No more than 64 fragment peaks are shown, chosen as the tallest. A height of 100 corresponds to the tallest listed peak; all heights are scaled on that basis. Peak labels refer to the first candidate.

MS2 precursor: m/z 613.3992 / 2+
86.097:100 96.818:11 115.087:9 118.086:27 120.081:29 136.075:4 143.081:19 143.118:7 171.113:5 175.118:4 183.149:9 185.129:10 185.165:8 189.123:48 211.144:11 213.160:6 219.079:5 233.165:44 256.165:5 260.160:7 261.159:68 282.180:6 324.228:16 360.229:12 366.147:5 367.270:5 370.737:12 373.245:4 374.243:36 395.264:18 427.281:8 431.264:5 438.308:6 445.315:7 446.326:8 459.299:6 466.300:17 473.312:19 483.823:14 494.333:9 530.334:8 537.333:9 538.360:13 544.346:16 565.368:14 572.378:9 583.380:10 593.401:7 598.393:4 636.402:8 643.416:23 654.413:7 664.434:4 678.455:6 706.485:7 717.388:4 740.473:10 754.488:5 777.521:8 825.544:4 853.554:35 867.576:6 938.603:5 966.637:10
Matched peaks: 86.097: immonium L/I; 115.087: internal AA-CO; 118.086: y1; 120.081: immonium F; 143.081: internal AA; 171.113: y2-H2O; 183.149: internal PI-CO; 185.129: internal LA; 185.165: internal LV-CO; 189.123: y2; 211.144: internal PI; 213.160: internal LV; 233.165: a2; 256.165: internal LAA; 260.160: y3; 261.159: b2; 282.180: internal API; 324.228: internal PIL; 360.229: internal FLV; 373.245: y4; 374.243: b3; 395.264: internal APIL; 445.315: a4; 459.299: internal FLVV; 466.300: internal PILAA; 473.312: b4; 572.378: b5; 583.380: y6; 643.416: b6; 654.413: y7; 740.473: b7; 853.554: b8; 966.637: b9
ID: LFLVVAPILAAV [99%]
Calculated monoisotopic mass: 1224.7846 Da
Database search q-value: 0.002
Observed mass: 1224.784 Da

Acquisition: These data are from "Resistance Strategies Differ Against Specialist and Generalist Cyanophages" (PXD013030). Sample details: organism: Synechococcus; treatment: uninfected. Digestion enzyme: trypsin. Instrument = Q Exactive; fragmentation = HCD.